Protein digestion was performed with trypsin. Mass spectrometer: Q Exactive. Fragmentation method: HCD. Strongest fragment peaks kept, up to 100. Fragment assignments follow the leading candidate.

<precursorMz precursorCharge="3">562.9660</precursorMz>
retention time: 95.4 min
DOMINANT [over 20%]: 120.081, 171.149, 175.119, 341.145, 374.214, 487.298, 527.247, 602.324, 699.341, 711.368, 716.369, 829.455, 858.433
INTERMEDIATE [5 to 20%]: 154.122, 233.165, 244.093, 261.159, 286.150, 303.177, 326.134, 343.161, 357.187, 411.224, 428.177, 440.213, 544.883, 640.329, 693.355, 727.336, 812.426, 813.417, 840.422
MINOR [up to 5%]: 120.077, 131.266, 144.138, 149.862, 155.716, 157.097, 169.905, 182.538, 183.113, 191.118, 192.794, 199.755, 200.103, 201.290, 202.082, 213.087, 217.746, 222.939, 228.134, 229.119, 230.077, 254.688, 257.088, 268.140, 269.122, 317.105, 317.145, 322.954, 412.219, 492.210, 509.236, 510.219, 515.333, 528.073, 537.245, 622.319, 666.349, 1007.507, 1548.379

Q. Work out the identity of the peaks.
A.
y1 +R: 175.119
y2 +Q: 303.177
y3 +A: 374.214
y4 +L: 487.298
y5 +D: 602.324
y6 +N: 716.369
y7 +L: 829.455
b4: 428.177
b5 +V: 527.247
b6 +L: 640.329
b7 +A: 711.368
b8 +F: 858.433
y2-NH3: 286.150
y3-NH3: 357.187
y6-NH3: 699.341
y7-NH3: 812.426
b5-H2O: 509.236
b5-NH3: 510.219
b6-H2O: 622.319
b7-H2O: 693.355
b8-H2O: 840.422
a2: 157.097
internal AQ: 200.103
internal ND-CO: 202.082
internal PD: 213.087
internal QV: 228.134
internal DL: 229.119
internal ND: 230.077
internal FL-CO: 233.165
internal DQ: 244.093
internal FL: 261.159
internal PDQ: 341.145
internal DQV: 343.161
internal PDQV: 440.213
Imm-F: 120.081

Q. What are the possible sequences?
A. SPDQVLAFLNDLAQR - near certain, 99%

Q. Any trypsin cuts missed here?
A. Missed sites: 0.

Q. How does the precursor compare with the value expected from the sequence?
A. Since the calculated m/z is 562.9652, the error works out to +1.5 ppm.